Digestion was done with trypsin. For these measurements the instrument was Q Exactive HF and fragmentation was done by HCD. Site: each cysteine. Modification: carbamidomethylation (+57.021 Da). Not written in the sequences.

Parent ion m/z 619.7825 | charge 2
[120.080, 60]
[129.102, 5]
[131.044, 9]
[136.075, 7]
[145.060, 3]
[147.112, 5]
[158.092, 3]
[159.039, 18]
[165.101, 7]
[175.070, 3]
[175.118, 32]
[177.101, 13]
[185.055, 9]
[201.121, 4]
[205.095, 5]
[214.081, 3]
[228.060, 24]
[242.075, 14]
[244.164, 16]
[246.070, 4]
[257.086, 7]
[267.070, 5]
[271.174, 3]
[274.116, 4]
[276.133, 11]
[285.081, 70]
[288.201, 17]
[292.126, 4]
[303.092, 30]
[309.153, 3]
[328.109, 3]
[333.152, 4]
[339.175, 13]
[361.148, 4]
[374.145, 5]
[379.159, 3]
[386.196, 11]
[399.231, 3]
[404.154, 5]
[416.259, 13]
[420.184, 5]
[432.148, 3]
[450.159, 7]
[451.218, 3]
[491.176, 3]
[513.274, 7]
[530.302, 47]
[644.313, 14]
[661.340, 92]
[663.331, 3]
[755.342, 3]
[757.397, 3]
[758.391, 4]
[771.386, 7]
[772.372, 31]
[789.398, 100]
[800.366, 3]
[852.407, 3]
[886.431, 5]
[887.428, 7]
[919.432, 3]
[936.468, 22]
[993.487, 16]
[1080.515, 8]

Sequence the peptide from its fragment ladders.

The precursor at m/z 619.7825 with charge 2+ has a neutral mass of 1237.550 Da.

Here is the y series, read from the C-terminus and starting from water plus a proton (19.018):
y1 175.118: +156.100 = R
y2 288.201: +113.083 = L/I
y3 416.259: +128.058 = Q
y4 530.302: +114.043 = N
y5 661.340: +131.038 = M
y6 789.398: +128.058 = Q
y7 936.468: +147.070 = F
y8 993.487: +57.019 = G
y9 1080.515: +87.028 = S
From the last y ion up to MH+: 158.04 = D with the terminal +43.01

Take a proton (1.007) as the start and read the b series from the N-terminus:
b1 159.039: +158.032 = D with the terminal +43.01
b2 246.070: +87.031 = S
b3 303.092: +57.022 = G
b4 450.159: +147.067 = F

[Carbamyl]-DSGFQMNQLR is the matched peptide, and its calculated mass is 1237.551 Da. Caveat: nothing in these steps tells L from I.

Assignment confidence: fairly confident
Identified fragments: F immonium at 120.080, a1 at 131.044, int SG at 145.060, y1-NH3 at 158.092, b1 at 159.039, y1 at 175.118, int GF-CO at 177.101, int GF at 205.095, b2-H2O at 228.060, b2 at 246.070, y2-NH3 at 271.174, int SGF-H2O at 274.116, int FQ at 276.133, b3-H2O at 285.081, y2 at 288.201, int SGF at 292.126, b3 at 303.092, int GFQ at 333.152, int QMN at 374.145, y3-NH3 at 399.231, y3 at 416.259, int SGFQ at 420.184, b4-H2O at 432.148, b4 at 450.159, y4-NH3 at 513.274, y4 at 530.302, y5-NH3 at 644.313, y5 at 661.340, y6-NH3 at 772.372, y6 at 789.398, y7-NH3 at 919.432, y7 at 936.468, y8 at 993.487, y9 at 1080.515